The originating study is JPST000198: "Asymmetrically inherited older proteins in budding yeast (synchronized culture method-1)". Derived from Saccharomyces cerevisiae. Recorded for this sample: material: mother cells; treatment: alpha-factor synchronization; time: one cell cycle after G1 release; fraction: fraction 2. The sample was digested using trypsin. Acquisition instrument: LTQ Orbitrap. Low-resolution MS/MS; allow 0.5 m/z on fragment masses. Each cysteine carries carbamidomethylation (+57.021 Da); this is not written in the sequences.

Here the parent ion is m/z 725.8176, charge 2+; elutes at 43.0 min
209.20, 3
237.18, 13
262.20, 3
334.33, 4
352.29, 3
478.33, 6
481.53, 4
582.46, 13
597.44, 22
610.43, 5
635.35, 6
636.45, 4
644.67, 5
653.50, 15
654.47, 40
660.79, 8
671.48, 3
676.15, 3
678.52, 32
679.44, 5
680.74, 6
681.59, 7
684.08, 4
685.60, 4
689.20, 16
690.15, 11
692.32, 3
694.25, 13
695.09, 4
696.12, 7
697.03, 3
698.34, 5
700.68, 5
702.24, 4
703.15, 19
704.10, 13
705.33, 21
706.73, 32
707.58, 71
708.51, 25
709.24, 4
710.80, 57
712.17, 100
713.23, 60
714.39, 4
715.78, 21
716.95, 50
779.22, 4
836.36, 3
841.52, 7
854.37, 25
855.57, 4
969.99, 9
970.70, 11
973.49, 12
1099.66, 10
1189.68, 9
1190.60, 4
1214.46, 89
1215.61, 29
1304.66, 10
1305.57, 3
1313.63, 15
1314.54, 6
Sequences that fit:
1. HVDEEEDLSEDK[Label:13C(6)] | 99%
Mods: a heavy SILAC label on K12 | Chemical formula: C52[13C]6H89N15O28 | Calculated monoisotopic mass: 1449.6203 Da | Matched intensity: 28% | Cleavages seen: 5 of 11 | From protein: Chromatin structure-remodeling complex subunit RSC7 (NPL6, P32832) | Location: 78-89 | Organism: Saccharomyces cerevisiae
Labelled peaks: 209.20 -> a2+, 237.18 -> b2+, 334.33 -> b3-H2O+, 352.29 -> b3+, 597.44 -> y5+, 610.43 -> b5+, 716.95 -> parent-H2O++, 836.36 -> b7-H2O+, 841.52 -> y7+, 854.37 -> b7+, 855.57 -> b7+ isotope, 1099.66 -> y9+, 1214.46 -> y10+, 1215.61 -> y10+ isotope, 1313.63 -> y11+, 1314.54 -> y11+ isotope